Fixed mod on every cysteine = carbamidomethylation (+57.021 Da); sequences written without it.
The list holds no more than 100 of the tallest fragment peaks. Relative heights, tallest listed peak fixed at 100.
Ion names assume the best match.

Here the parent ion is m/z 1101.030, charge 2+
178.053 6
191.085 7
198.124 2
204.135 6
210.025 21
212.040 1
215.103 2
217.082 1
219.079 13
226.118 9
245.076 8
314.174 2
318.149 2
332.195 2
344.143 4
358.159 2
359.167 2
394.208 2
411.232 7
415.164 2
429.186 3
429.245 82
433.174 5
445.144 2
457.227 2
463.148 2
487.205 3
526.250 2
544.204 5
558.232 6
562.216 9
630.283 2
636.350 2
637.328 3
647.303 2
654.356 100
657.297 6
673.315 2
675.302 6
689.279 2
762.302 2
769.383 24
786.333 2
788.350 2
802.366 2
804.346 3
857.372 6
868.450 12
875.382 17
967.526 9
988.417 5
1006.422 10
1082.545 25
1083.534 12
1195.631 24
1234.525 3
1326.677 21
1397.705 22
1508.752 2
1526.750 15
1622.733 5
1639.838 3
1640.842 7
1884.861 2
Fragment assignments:
191.09 a2
198.12 int PQ-CO
204.14 y2
215.10 int VD
217.08 int DE-CO
219.08 b2
226.12 int PQ
245.08 int DE
318.15 b3
332.20 y3
344.14 int VDE
358.16 int DEL
411.23 y4-H2O
415.16 b4-H2O
429.25 y4
433.17 b4
457.23 int VDEL
487.21 int DELE
544.20 b5-H2O
562.22 b5
637.33 y6-NH3
647.30 a6
654.36 y6
657.30 b6-H2O
675.30 b6
769.38 y7
786.33 b7-H2O
804.35 b7
857.37 b8-H2O
868.45 y8
875.38 b8
967.53 y9
988.42 b9-H2O
1006.42 b9
1082.55 y10
1195.63 y11
1234.53 b11
1326.68 y12
1397.71 y13
1508.75 y14-H2O
1526.75 y14
1639.84 y15
Proposed sequence: SMVDELEAMLDVVDPQPQGK
ID confidence: 99%
Modified residues: none
Monoisotopic mass: 2200.0392 Da
Matched intensity: 85%
Bond coverage: 16 of 19
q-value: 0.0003
Neutral mass: 2200.045 Da
Order not fixed by the main ion series: S1-M2, P15-Q16, G19-K20

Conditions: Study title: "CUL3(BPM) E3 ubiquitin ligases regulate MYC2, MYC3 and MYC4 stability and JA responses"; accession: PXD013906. This one is from Arabidopsis thaliana. Digestion was done with trypsin. Which instrument? Q Exactive.